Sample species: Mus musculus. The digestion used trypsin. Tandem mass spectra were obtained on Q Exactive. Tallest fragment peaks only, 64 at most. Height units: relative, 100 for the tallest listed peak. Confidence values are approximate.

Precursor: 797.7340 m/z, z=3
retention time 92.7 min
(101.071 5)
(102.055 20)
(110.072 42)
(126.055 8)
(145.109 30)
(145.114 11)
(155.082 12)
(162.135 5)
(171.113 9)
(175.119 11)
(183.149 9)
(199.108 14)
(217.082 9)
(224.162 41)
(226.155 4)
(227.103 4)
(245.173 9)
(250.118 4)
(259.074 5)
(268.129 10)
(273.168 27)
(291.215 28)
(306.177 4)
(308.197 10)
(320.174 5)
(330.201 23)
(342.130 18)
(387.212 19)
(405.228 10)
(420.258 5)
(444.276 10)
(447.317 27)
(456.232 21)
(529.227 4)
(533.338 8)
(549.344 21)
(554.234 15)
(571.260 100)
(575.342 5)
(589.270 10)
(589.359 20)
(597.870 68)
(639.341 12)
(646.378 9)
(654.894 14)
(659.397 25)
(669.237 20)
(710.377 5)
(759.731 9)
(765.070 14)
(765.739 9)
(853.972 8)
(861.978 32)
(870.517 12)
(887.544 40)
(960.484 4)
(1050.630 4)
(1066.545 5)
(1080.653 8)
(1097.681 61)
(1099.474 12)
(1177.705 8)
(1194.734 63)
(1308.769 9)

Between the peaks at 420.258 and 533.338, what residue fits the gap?
The gap equals 113.080 and corresponds to leucine or isoleucine (L/I), which has a residue mass of 113.084.

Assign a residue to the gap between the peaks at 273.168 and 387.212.
With a residue mass of 114.043, asparagine (N) matches the gap of 114.044.

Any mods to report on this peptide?
Yes, it bears an iTRAQ 4-plex tag on the N-terminus, phosphorylation on S3 and an iTRAQ 4-plex tag on K18.

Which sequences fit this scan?
[iTRAQ4plex]-QNS[Phospho]DPTSENPPLPTRIEK[iTRAQ4plex]
Chance of being right: 0.99

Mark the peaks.
101.071: Q immonium, 102.055: E immonium, 145.109: intact tag, 171.113: int PT-CO, 199.108: int PT, 217.082: int SE, 245.173: a1, 273.168: b1, 291.215: y1, 308.197: int PPL, 387.212: b2, 420.258: y2, 444.276: y6(2+), 456.232: b3-H3PO4, 529.227: int PTSEN, 533.338: y3, 549.344: y8(2+), 571.260: b4-H3PO4, 589.359: y9-NH3(2+), 597.870: y9(2+), 646.378: y10-NH3(2+), 654.894: y10(2+), 669.237: b4, 765.070: p-H3PO4(3+), 861.978: y14(2+), 870.517: y6-NH3, 887.544: y6, 1080.653: y8-NH3, 1097.681: y8, 1099.474: b9-H3PO4, 1177.705: y9-NH3, 1194.734: y9, 1308.769: y10